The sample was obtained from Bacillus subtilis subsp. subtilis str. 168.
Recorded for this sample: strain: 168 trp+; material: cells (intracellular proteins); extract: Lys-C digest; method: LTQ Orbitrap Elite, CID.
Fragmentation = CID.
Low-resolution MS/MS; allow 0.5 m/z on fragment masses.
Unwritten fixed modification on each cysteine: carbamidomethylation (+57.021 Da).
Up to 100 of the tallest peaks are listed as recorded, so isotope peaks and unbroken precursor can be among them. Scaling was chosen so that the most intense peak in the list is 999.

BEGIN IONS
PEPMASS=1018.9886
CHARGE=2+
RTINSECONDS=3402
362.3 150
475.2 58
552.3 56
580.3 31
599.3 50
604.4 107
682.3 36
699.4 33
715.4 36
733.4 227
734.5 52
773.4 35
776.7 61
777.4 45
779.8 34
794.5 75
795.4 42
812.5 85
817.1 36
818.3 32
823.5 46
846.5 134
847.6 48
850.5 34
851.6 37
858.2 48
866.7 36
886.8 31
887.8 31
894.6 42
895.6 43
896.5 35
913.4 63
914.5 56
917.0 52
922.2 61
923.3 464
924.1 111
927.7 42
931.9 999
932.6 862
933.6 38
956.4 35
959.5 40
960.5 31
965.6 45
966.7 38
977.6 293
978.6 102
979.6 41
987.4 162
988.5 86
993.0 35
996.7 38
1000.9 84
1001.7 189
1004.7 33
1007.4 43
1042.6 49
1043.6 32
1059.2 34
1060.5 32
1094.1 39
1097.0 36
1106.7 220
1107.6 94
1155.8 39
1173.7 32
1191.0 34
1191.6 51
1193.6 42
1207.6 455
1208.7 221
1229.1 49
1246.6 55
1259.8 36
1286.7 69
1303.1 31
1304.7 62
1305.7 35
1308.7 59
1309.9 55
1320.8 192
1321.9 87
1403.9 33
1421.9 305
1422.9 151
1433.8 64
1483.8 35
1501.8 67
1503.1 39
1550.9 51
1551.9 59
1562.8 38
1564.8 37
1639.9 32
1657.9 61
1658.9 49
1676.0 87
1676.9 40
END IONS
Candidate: SSPNTETLTQ(+0.98)MIEEISQK
Confidence: 98%
Mods: deamidation on Q10
Chemical formula: C84H141N21O35S
Precursor mass error: +0.3 ppm
Explained intensity: 57%
Bond coverage: 12 of 17
Protein: UPF0435 protein YfkK (yfkK, O35019)
Position in protein: 2-19
Taxon: Bacillus subtilis
Precursor neutral mass: 2035.963 Da
Identified fragments: y(3) = 362.3 | b(6)-NH3 = 599.3 | y(5) = 604.4 | b(7)-H2O = 699.4 | y(6) = 733.4 | y(6) isotope = 734.5 | b(8)-H2O = 812.5 | y(7) = 846.5 | y(7) isotope = 847.6 | b(9)-H2O = 913.4 | y(16)-H2O 2+ = 923.3 | y(16) 2+ = 931.9 | y(8) = 977.6 | y(8) isotope = 978.6 | b(10)-H2O = 1042.6 | b(10) = 1060.5 | y(9) = 1106.7 | y(9) isotope = 1107.6 | b(11) = 1191.6 | y(10) = 1207.6 | y(10) isotope = 1208.7 | b(12)-H2O = 1286.7 | b(12) = 1304.7 | b(12) isotope = 1305.7 | y(11) = 1320.8 | y(11) isotope = 1321.9 | y(12)-H2O = 1403.9 | y(12) = 1421.9 | y(12) isotope = 1422.9 | b(13) = 1433.8 | y(13) = 1550.9 | y(13) isotope = 1551.9 | b(14) = 1562.8 | b(15)-H2O = 1657.9 | b(15) = 1676.0 | b(15) isotope = 1676.9